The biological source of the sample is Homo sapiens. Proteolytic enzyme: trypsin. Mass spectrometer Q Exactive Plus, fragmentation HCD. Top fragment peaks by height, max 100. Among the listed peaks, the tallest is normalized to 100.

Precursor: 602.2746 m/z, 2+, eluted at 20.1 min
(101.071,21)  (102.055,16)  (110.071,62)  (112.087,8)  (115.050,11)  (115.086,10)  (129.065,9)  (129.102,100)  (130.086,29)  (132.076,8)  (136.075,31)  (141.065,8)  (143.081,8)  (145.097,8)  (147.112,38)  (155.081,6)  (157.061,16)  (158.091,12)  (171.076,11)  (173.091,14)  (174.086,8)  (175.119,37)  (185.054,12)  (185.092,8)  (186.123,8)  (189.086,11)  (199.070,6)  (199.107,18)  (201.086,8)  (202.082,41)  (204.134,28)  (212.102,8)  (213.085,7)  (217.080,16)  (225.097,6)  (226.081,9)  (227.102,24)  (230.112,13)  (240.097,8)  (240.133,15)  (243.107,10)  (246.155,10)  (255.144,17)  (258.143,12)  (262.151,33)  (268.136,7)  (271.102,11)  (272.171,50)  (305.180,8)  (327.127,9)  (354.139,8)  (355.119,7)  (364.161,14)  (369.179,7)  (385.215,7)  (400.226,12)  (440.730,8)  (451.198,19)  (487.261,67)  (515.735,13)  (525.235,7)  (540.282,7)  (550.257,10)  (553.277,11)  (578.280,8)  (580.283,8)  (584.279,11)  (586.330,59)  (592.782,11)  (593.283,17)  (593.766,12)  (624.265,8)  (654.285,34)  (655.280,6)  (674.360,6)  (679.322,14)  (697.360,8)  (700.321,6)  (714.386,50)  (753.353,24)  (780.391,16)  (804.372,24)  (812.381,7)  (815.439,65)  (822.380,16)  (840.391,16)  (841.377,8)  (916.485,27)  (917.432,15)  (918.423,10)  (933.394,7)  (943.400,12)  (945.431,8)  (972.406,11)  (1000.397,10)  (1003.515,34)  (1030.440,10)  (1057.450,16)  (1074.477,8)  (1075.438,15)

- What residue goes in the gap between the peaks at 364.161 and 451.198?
  The separation is 87.037, consistent with serine (S) at residue mass 87.032.

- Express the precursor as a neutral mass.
  In daltons, 1202.535, from (m/z − 1.00728) × 2.

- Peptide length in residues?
  Peptide length = 10 residues.

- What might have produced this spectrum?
  (-17.03)-QRQEEVSC(+57.02)GK
Estimated confidence: high, 99%
Also possible: none close

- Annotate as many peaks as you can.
  101.071 -> imm(Q); 102.055 -> imm(E); 112.087 -> imm(R-NH3); 129.102 -> y1-H2O; 130.086 -> y1-NH3; 147.112 -> y1; 186.123 -> y2-H2O; 204.134 -> y2; 268.136 -> b2; 364.161 -> y3; 451.198 -> y4; 525.235 -> b4; 550.257 -> y5; 593.766 -> p-NH3 2+; 654.285 -> b5; 753.353 -> b6; 822.380 -> b7-H2O; 840.391 -> b7; 1000.397 -> b8; 1057.450 -> b9
Likely co-fragmented peptide: SNSTTQVSQPR/2 at m/z 602.80, with 175.119 -> y1; 202.082 -> b2; 272.171 -> y2; 400.226 -> y3; 487.261 -> y4; 586.330 -> y5; 714.386 -> y6; 815.439 -> y7; 916.485 -> y8; 1003.515 -> y9